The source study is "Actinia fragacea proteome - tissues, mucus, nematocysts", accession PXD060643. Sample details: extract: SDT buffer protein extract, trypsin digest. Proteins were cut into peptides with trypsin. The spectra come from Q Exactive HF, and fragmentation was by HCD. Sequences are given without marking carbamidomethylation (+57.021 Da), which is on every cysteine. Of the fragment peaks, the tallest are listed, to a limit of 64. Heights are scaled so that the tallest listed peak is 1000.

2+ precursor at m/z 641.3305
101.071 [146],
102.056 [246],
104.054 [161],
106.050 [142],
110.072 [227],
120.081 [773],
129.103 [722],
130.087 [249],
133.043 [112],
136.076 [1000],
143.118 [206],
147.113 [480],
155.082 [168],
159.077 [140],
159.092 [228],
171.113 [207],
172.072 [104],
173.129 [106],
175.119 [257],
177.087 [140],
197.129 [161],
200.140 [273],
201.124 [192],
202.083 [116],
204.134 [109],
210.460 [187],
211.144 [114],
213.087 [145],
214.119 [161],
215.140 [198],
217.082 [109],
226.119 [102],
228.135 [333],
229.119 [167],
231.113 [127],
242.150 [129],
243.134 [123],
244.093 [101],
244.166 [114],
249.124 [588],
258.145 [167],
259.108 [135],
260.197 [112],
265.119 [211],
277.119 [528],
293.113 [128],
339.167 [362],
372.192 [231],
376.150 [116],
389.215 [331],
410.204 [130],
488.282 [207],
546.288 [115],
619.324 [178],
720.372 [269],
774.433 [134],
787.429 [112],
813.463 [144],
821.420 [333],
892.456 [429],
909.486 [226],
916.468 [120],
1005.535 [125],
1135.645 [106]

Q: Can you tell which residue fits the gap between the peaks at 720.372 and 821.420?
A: The gap comes to 101.048. The residue that fits is threonine (T), residue mass 101.048.

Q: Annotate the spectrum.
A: 147.113 y1, 204.134 y2, 389.215 y4, 488.282 y5, 619.324 y6, 720.372 y7, 821.420 y8, 892.456 y9, 1005.535 y10, 277.119 b2, 129.103 y1-H2O, 130.087 y1-NH3, 259.108 b2-H2O, 372.192 b3-H2O, 102.056 a1, 249.124 a2, 101.071 Q immonium, 104.054 M immonium, 120.081 F immonium

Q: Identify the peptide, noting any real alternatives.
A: EFLATTMVGQGK
How sure: firm

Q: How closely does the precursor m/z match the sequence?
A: Computed m/z 641.3290, giving +2.3 ppm error.

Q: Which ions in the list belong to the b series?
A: b2.

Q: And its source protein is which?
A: Multifunctional fusion protein (LOC116293545, A0A6P8HW32, Actinia tenebrosa), residues 132 to 143.